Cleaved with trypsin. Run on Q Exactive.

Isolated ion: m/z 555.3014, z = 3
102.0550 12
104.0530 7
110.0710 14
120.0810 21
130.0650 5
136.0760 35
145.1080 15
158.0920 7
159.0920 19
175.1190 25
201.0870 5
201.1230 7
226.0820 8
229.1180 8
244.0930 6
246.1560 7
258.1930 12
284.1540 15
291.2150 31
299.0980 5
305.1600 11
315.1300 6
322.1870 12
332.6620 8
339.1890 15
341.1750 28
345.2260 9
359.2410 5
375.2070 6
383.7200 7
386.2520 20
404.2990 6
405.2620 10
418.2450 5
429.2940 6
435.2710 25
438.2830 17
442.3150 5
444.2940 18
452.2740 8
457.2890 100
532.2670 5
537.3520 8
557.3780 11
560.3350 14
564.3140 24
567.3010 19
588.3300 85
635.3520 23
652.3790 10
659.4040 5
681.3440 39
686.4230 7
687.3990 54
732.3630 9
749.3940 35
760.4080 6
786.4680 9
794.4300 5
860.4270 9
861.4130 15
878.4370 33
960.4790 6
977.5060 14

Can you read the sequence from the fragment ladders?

The precursor m/z of 555.3014 at charge 3+ translates to a neutral mass of 1662.882 Da.

In the y series, reading runs from the C-terminus and begins at water plus a proton (19.018):
y1 175.1190: +156.1012 = R
y2 322.1870: +147.0680 = F
y3 435.2710: +113.0840 = L/I
y4 564.3140: +129.0430 = E
y5 635.3520: +71.0380 = A
y6 749.3940: +114.0420 = N
y7 878.4370: +129.0430 = E
y8 977.5060: +99.0690 = V
How far from the last y ion to MH+? 686.38 = a gap, left open

Beginning at a proton (1.007), read the b ions from the N-terminus:
b1 258.1930: +257.1857 = L/I with the terminal +144.10
b2 386.2520: +128.0590 = Q
b3 457.2890: +71.0370 = A
b4 588.3300: +131.0410 = M
b5 687.3990: +99.0690 = V
b6 786.4680: +99.0690 = V

[iTRAQ4plex]-IQAMVVENAELFR, calculated mass 1662.889 Da, is the peptide that was matched. The steps do not tell L from I, so the letters chosen there are not shown by the ladders.

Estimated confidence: 99%
Identified fragments: y1 +R (175.1190), y2 +F (322.1870), y3 +L (435.2710), y4 +E (564.3140), y5 +A (635.3520), y6 +N (749.3940), y7 +E (878.4370), y8 +V (977.5060), b1 +[iTRAQ4plex]-I (258.1930), b2 +Q (386.2520), b3 +A (457.2890), b4 +M (588.3300), b5 +V (687.3990), b6 +V (786.4680), y1-NH3 (158.0920), y2-NH3 (305.1600), y3-NH3 (418.2450), y6-NH3 (732.3630), y7-H2O (860.4270), y7-NH3 (861.4130), y8-NH3 (960.4790), a3 (429.2940), a4 (560.3350), a5 (659.4040), internal AE (201.0870), internal VE-CO (201.1230), internal EN-H2O (226.0820), internal VE (229.1180), internal EN (244.0930), internal ENA (315.1300), E immonium (102.0550), M immonium (104.0530), F immonium (120.0810), intact tag (145.1080)